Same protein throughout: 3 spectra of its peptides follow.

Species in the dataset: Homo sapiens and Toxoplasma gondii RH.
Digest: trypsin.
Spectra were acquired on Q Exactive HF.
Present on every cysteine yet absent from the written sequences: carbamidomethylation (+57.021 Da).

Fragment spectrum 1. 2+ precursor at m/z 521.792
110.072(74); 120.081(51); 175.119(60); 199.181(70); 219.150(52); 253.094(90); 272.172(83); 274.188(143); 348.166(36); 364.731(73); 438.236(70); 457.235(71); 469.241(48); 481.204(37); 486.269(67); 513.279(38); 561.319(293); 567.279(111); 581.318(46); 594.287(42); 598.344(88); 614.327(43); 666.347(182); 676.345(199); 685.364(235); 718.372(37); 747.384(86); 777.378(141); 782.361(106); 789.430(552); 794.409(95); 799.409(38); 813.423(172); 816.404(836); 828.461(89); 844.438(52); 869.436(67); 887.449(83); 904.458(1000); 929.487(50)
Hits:
1. LIMAQPDVR (0.99)
Ion assignments: [(175.119, "y1"), (199.181, "a2"), (274.188, "y2"), (469.241, "y4-NH3"), (486.269, "y4"), (513.279, "prec-NH3(2+)"), (614.327, "y5"), (685.364, "y6"), (816.404, "y7"), (929.487, "y8")]

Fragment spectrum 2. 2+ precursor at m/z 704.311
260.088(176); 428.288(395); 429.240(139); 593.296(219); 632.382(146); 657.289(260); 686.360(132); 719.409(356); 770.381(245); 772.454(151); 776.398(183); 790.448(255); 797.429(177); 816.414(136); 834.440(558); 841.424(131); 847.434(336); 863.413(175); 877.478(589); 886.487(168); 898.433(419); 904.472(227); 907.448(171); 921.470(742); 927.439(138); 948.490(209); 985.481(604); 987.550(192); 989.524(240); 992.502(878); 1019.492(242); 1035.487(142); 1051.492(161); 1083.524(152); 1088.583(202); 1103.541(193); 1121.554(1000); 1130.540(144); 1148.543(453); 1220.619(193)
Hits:
1. SGDYSGAIAM(ox)YEK (0.99)
Ion assignments: [(260.088, "b3"), (593.296, "y5-CH4SO"), (657.289, "y5"), (770.381, "y6"), (834.440, "y8-CH4SO"), (841.424, "y7"), (898.433, "y8"), (921.470, "y9-CH4SO"), (985.481, "y9"), (1130.540, "y10-H2O"), (1148.543, "y10")]
Likely interfering peptide: ANVEDSASGSLSLR (2+, m/z 703.35): y7 719.409, y8 790.448, y9 877.478, y10 992.502, y11 1121.554, y12 1220.619

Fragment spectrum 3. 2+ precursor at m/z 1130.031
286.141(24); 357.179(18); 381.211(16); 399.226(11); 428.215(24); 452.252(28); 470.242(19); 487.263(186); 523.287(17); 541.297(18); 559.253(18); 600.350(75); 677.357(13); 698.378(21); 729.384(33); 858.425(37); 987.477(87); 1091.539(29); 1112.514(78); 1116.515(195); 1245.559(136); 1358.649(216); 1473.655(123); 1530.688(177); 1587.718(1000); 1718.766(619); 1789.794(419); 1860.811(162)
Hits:
1. EGVIAAMGGDLEEEEELPQSR (0.99)
Ion assignments: [(286.141, "b3"), (381.211, "b4-H2O"), (399.226, "b4"), (452.252, "b5-H2O"), (470.242, "y4-NH3"), (487.263, "y4"), (523.287, "b6-H2O"), (541.297, "b6"), (600.350, "y5"), (729.384, "y6"), (858.425, "y7"), (987.477, "y8"), (1116.515, "y9"), (1245.559, "y10"), (1358.649, "y11"), (1473.655, "y12"), (1530.688, "b15"), (1587.718, "y14"), (1718.766, "y15"), (1789.794, "y16"), (1860.811, "y17")]

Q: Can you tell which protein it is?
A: Hsp70-Hsp90 organising protein (BN1205_055940, V4Z8C9, Toxoplasma gondii).

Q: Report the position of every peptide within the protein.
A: LIMAQPDVR (174-182), EGVIAAMGGDLEEEEELPQSR (185-205), SGDYSGAIAMYEK (332-344).

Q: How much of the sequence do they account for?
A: Sequence coverage: 43/565 residues, 8%.